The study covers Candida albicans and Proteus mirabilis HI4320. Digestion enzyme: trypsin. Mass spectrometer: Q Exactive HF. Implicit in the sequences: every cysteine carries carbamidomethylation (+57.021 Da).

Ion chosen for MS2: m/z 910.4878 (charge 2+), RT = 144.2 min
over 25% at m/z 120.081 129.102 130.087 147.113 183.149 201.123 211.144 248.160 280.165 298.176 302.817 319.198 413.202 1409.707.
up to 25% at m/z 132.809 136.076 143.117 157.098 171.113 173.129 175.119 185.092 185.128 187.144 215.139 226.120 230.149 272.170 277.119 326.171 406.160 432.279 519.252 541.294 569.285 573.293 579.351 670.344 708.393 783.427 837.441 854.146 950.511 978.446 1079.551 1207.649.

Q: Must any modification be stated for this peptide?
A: No modification to report.

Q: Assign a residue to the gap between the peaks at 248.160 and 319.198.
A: The step is 71.038; alanine (A) has residue mass 71.037 and matches it.

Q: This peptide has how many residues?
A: Its length is 16 residues.

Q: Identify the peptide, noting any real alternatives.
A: ISPISDKEIEEFLATK - very high, 99%

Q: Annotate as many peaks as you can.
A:
PI-CO internal 183.149
y1-H2O 129.102
y2 248.160
y3 319.198
imm(F) 120.081
b3-H2O 280.165
PISD internal 413.202
y1 147.113
y12 1409.707
PI internal 211.144
b3 298.176
y1-NH3 130.087
b2 201.123
y8 950.511
a2 173.129
y4 432.279
y5 579.351
y6 708.393
PISDK internal 541.294
PISDKE internal 670.344
y7 837.441
y9 1079.551
SP-CO internal 157.098
SP internal 185.092
y10 1207.649
y2-H2O 230.149
EEF internal 406.160
EF internal 277.119
LA internal 185.128

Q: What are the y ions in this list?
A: y1, y2, y3, y4, y5, y6, y7, y8, y9, y10 and y12.